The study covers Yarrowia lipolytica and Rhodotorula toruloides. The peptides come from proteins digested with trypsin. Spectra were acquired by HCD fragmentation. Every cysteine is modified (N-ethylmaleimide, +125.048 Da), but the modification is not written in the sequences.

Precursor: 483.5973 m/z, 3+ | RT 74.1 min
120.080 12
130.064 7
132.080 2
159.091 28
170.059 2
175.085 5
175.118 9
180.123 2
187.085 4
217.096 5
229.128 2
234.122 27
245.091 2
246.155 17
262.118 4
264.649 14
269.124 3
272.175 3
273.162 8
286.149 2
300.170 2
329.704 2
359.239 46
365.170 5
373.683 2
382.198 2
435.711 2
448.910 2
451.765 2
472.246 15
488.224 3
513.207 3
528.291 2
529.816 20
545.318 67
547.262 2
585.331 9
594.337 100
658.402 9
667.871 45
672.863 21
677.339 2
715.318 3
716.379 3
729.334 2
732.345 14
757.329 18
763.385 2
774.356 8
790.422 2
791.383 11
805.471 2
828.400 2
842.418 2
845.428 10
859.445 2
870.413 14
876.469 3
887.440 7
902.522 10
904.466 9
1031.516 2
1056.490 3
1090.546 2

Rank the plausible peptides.
* NFERPFLWLAR | very high, 99%

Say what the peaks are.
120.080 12 immonium F
130.064 7 n/a
132.080 2 n/a
159.091 28 immonium W
170.059 2 n/a
175.085 5 n/a
175.118 9 y1
180.123 2 y3 2+
187.085 4 n/a
217.096 5 n/a
229.128 2 y2-NH3
234.122 27 a2
245.091 2 b2-NH3
246.155 17 y2
262.118 4 b2
264.649 14 y4-NH3 2+
269.124 3 n/a
272.175 3 int. LW-CO
273.162 8 y4 2+
286.149 2 int. ER
300.170 2 int. LW
329.704 2 y5 2+
359.239 46 y3
365.170 5 n/a
373.683 2 n/a
382.198 2 n/a
435.711 2 n/a
448.910 2 n/a
451.765 2 y7 2+
472.246 15 n/a
488.224 3 n/a
513.207 3 n/a
528.291 2 y4-NH3
529.816 20 y8 2+
545.318 67 y4
547.262 2 b4
585.331 9 y9-H2O 2+
594.337 100 y9 2+
658.402 9 y5
667.871 45 y10 2+
672.863 21 n/a
677.339 2 n/a
715.318 3 n/a
716.379 3 n/a
729.334 2 n/a
732.345 14 n/a
757.329 18 n/a
763.385 2 a6
774.356 8 b6-NH3
790.422 2 n/a
791.383 11 b6
805.471 2 y6
828.400 2 n/a
842.418 2 n/a
845.428 10 n/a
859.445 2 n/a
870.413 14 n/a
876.469 3 a7
887.440 7 b7-NH3
902.522 10 y7
904.466 9 b7
1031.516 2 n/a
1056.490 3 n/a
1090.546 2 b8

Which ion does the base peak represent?
mz=594.337; ion=y9 2+; description=the last 9 residues (ERPFLWLAR), charge 2+

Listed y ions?
y1, y2, y3, y4, y5, y6, y7, y8, y9 and y10.

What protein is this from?
WD repeat protein 61 (Rt10032_c07g3337, A0A511KG21, Rhodotorula toruloides), residues 450 to 460; number of other genes with the same peptide: 2.

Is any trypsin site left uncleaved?
Missed cleavages: none.